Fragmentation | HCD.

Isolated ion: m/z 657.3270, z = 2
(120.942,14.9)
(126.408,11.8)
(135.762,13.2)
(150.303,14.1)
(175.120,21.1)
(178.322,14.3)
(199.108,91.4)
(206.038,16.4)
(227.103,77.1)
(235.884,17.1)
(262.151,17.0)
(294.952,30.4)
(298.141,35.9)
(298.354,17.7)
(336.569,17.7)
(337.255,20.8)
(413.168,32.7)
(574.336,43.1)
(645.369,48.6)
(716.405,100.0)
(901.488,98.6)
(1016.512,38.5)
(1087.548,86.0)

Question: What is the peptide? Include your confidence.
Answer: PEADGQAAGALASR
Estimated probability: 99%
Next best: none close

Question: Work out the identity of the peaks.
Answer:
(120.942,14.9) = unassigned
(126.408,11.8) = unassigned
(135.762,13.2) = unassigned
(150.303,14.1) = unassigned
(175.120,21.1) = y1
(178.322,14.3) = unassigned
(199.108,91.4) = a2
(206.038,16.4) = unassigned
(227.103,77.1) = b2
(235.884,17.1) = unassigned
(262.151,17.0) = y2
(294.952,30.4) = unassigned
(298.141,35.9) = b3
(298.354,17.7) = unassigned
(336.569,17.7) = unassigned
(337.255,20.8) = unassigned
(413.168,32.7) = b4
(574.336,43.1) = y6
(645.369,48.6) = y7
(716.405,100.0) = y8
(901.488,98.6) = y10
(1016.512,38.5) = y11
(1087.548,86.0) = y12

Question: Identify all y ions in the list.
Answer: y1, y2, y6, y7, y8, y10, y11 and y12.

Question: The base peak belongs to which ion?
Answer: The signal at m/z 716.405 corresponds to y8, namely the last 8 residues (AAGALASR), charge 1+.

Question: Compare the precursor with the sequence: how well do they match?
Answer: A theoretical m/z of 657.3258 puts the error at +1.8 ppm.